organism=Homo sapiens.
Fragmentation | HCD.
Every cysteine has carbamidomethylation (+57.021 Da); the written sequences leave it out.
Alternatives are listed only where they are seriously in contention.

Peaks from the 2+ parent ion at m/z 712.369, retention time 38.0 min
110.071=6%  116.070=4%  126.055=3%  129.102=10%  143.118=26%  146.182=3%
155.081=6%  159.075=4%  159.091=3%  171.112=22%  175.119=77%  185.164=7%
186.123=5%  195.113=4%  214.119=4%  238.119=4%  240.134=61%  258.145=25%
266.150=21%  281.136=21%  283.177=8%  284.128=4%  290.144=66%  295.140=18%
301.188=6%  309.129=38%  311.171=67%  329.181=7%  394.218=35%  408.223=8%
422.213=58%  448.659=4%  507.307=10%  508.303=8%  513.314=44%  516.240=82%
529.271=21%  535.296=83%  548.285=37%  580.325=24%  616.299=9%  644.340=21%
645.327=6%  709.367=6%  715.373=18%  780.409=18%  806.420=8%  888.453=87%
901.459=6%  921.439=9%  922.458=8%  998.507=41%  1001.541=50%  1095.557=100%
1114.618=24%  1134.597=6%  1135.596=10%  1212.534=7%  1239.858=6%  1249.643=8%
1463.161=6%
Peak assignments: y1 at 175.119, y2 at 290.144, y4 at 516.240, y5 at 644.340, y6 at 715.373, y7 at 901.459, y8 at 998.507, y9 at 1095.557, y9++ at 548.285, b2 at 171.112, b3 at 258.145, b4 at 329.181, b7 at 709.367, b8 at 780.409, b11 at 1134.597, b3-H2O at 240.134, b4-H2O at 311.171, b5-H2O at 408.223, b12-H2O++ at 616.299, a2 at 143.118, a4 at 301.188, internal SA at 159.075, internal PP at 195.113, internal APP at 266.150, internal PPWAK at 580.325, immonium W at 159.091
Suggested sequence: GLSAPPWAKPEDR
Assignment confidence: 99%
Runners-up: none close
Elemental formula: C64H98N18O19 | Monoisotopic mass: 1422.7256 Da | Backbone bonds with an ion: 10 of 12 | Taxon: Homo sapiens